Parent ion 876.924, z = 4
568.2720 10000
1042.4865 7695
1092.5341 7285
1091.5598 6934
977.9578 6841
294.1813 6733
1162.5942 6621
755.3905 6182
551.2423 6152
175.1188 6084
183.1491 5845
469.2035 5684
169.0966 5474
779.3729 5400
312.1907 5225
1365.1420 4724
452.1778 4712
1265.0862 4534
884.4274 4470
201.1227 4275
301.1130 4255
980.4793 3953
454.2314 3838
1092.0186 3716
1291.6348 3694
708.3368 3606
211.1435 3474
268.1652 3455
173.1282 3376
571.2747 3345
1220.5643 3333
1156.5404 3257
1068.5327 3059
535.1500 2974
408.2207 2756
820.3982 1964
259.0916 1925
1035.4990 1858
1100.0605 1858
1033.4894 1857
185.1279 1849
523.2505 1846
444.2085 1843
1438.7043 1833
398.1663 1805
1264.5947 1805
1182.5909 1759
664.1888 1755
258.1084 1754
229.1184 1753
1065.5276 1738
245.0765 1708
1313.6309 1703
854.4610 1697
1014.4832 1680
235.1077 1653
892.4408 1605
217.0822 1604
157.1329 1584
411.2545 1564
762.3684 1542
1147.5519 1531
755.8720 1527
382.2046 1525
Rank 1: ADNPAVPITVSEQVESTQEAFEAGAAIAHC(+57.02)HVR
Certainty: 99%
Chemical formula: C149H234N44O52S
Theoretical neutral mass: 3503.6739 Da
Explained intensity: 65%
Bond coverage: 17 of 32
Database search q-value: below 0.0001
Source protein: 3-keto-5-aminohexanoate cleavage protein (SPOA0042, Q5LLI5)
Position in protein: 23-55
Species: Ruegeria pomeroyi
Matched peaks: y1 at 175.1188; y4 at 571.2747; y5 at 708.3368; y6 at 779.3729; y10 at 1091.5598; y11 at 1162.5942; y12 at 1291.6348; y13 at 1438.7043; y18++ at 977.9578; y19++ at 1042.4865; y20++ at 1092.0186; y22++ at 1220.5643; y24++ at 1313.6309; b3 at 301.1130; b4 at 398.1663; b5 at 469.2035; b6 at 568.2720; y19-H2O++ at 1033.4894; y21-NH3++ at 1147.5519; b5-NH3 at 452.1778; b6-NH3 at 551.2423; internal AI-CO at 157.1329; internal PA at 169.0966; internal TV-CO at 173.1282; internal PI-CO at 183.1491; internal AI at 185.1279; internal TV at 201.1227; internal PI at 211.1435; internal SE at 217.0822; internal VE at 229.1184; internal EQ at 258.1084; internal PAV at 268.1652; internal PIT-H2O at 294.1813; internal PIT at 312.1907; internal VSEQ at 444.2085

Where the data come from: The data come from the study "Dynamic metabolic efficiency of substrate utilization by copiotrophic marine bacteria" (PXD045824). Species listed for the study: Alteromonas macleodii and Ruegeria pomeroyi DSS-3. Conditions of this sample: strain: DSS-3; material: cells; medium: acetate. For digestion, trypsin was used. Instrument = Orbitrap Fusion.